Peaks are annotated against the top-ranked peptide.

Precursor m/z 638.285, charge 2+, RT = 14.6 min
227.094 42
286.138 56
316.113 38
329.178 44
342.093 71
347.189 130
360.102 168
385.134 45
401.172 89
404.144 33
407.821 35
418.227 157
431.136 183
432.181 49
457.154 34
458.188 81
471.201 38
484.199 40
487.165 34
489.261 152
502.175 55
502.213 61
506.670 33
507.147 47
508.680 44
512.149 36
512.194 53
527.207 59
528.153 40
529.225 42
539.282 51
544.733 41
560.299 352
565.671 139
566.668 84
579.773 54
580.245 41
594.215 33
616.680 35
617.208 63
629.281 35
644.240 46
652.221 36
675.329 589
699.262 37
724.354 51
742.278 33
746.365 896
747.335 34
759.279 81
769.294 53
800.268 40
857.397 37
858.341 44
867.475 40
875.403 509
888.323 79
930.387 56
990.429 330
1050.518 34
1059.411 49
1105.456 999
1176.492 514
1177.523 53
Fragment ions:
m/z 347.189: y3
m/z 418.227: y4
m/z 489.261: y5
m/z 560.299: y6
m/z 675.329: y7
m/z 746.365: y8
m/z 875.403: y9
m/z 990.429: y10
m/z 1105.456: y11
m/z 1176.492: y12
m/z 286.138: b3
m/z 858.341: b9
m/z 329.178: y3-H2O
m/z 857.397: y9-H2O
m/z 512.194: b5-H2O
m/z 769.294: b8-H2O
m/z 629.281: precursor-H2O++
m/z 316.113: int(DEA)
m/z 342.093: int(DDE-H2O)
m/z 360.102: int(DDE)
m/z 431.136: int(ADDE)
Interpretation: VADDEADAAAEAK
Probability correct: 99%
PTMs: none
Chemical formula: C51H82N14O24
Matched intensity: 72%
Backbone bonds with an ion: 10 of 12
Source protein: SLC3A2 protein (SLC3A2, Q08DL0)
Taxon: Bos taurus
Observed mass: 1274.555 Da
Order taken from the database: E11-K13

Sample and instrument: Sample species: Bos taurus. The protease used was trypsin. Which instrument? timsTOF Pro.